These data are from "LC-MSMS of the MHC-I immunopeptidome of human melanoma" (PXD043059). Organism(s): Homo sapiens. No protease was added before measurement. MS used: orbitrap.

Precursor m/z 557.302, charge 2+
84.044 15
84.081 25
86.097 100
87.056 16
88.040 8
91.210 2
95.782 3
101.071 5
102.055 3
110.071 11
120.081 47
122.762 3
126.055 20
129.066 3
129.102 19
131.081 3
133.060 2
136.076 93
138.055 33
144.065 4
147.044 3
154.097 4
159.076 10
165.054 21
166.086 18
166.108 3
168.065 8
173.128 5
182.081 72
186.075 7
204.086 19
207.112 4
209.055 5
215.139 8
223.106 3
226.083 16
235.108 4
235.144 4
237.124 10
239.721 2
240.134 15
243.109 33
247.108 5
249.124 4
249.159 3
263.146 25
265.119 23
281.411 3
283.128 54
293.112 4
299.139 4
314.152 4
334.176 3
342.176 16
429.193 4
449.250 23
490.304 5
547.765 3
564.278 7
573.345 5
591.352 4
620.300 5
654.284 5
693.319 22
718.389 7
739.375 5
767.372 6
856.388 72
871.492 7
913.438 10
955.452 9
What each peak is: {"y(1) +Y": 182.08, "y(2) +T": 283.13, "y(7)": 871.49, "b(2) +NQ": 243.11, "b(3) +V": 342.18, "b(6) +KTF": 718.39, "y(2)-H2O": 265.12, "b(2)-NH3": 226.08, "a(1)": 87.06, "int IT": 215.14, "int TF": 249.12, "int KTFI": 490.30, "imm. Q-NH3": 84.04, "imm. K-NH3": 84.08, "imm. L/I": 86.10, "imm. Q": 101.07, "imm. F": 120.08, "imm. Y": 136.08}
Proposed peptide: NQVKTFITY (confidence 95%)
Theoretical neutral mass: 1112.5866 Da | Bond coverage: 5 of 8 | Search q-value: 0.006 | Protein match: VPS10 domain-containing receptor SorCS1 (SORCS1, Q8WY21) | Residues: 487-495 | Species: Homo sapiens